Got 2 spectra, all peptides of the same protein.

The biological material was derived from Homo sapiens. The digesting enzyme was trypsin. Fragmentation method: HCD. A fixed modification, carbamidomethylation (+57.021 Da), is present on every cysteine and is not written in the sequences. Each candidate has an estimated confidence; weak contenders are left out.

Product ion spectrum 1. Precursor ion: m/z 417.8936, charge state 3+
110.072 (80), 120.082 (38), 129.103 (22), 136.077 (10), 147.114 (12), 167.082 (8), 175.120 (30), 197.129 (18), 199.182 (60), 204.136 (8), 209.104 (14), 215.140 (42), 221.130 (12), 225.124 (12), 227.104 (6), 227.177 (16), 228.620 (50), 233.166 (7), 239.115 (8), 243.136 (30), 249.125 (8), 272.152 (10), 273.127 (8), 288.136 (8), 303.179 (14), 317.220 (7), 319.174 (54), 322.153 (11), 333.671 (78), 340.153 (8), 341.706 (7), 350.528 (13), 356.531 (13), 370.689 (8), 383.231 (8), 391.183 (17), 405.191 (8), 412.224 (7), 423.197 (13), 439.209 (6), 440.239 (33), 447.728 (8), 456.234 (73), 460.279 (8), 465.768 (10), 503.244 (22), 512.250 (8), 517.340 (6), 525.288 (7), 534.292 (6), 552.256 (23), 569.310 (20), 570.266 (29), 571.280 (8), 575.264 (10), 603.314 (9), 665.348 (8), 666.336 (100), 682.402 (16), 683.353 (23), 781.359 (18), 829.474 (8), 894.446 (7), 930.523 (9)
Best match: (+42.01)-AAHTFLIHGSR
Probability correct: 99%
Not ruled out: none
Assignments: 110.072 = H immonium | 456.234 = y4 | 199.182 = internal LI-28 | 319.174 = y3 | 228.620 = y4^2+ | 120.082 = F immonium | 175.120 = y1 | 570.266 = b5 | 683.353 = b6 | 552.256 = b5-18 | 569.310 = y5 | 682.402 = y6 | 227.177 = internal LI | 209.104 = internal AH | 356.531 = y9^3+ | 423.197 = b4 | 221.130 = internal TF-28 | 322.153 = b3 | 465.768 = y8^2+ | 930.523 = y8 | 829.474 = y7 | 665.348 = b6-18 | 249.125 = internal TF | 167.082 = b2-18 | 239.115 = internal HT | 405.191 = b4-18 | 525.288 = y9-18^2+ | 412.224 = prec-17^3+ | 341.706 = y6^2+ | 439.209 = y4-17 | 534.292 = y9^2+

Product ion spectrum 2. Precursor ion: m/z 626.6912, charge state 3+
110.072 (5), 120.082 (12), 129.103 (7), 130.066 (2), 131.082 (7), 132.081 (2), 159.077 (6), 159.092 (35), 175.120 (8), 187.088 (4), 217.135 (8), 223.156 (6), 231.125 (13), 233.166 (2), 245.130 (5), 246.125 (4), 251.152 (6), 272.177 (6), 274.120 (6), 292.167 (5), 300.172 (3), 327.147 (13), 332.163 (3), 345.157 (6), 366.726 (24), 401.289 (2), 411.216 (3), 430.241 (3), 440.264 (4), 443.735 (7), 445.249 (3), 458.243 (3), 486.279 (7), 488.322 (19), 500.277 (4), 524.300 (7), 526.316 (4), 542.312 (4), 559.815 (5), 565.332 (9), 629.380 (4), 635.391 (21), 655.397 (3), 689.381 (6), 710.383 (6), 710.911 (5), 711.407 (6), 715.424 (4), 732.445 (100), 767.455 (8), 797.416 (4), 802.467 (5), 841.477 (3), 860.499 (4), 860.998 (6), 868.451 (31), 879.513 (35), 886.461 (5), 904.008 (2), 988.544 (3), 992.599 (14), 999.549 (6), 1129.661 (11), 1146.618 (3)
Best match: ASWLYKHIFPFSLIR
Probability correct: 99%
Not ruled out: none
Assignments: 732.445 = y6 | 879.513 = y7 | 159.092 = W immonium | 868.451 = b7-18 | 366.726 = y6^2+ | 635.391 = y5 | 488.322 = y4 | 992.599 = y8 | 327.147 = b3-18 | 120.082 = F immonium | 1129.661 = y9 | 565.332 = y9^2+ | 217.135 = internal FP-28 | 175.120 = y1 | 767.455 = y12^2+ | 443.735 = b7^2+ | 131.082 = a2 | 345.157 = b3 | 251.152 = internal HI | 159.077 = b2 | 274.120 = internal SW | 999.549 = b8 | 711.407 = y11^2+ iso1 | 272.177 = internal WL-28 | 223.156 = internal HI-28 | 860.998 = y13^2+ iso1 | 110.072 = H immonium | 292.167 = internal YK | 245.130 = internal FP | 886.461 = b7 | 710.911 = y11^2+ | 542.312 = internal LYKH | 526.316 = internal KHIF | 860.499 = y13^2+ | 246.125 = internal SW-28 | 500.277 = b8^2+ | 440.264 = y7^2+ | 629.380 = y10^2+ | 715.424 = y6-17 | 458.243 = b4 | 332.163 = internal PFS | 300.172 = internal WL | 445.249 = internal PFSL | 1146.618 = b9 | 904.008 = y14^2+ | 401.289 = y3

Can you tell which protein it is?
Long-chain fatty acid transport protein 3 (SLC27A3, Q5K4L6).

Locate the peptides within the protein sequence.
AAHTFLIHGSR (79-89), ASWLYKHIFPFSLIR (447-461).

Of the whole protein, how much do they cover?
They account for 26 of the protein's 683 residues (4%).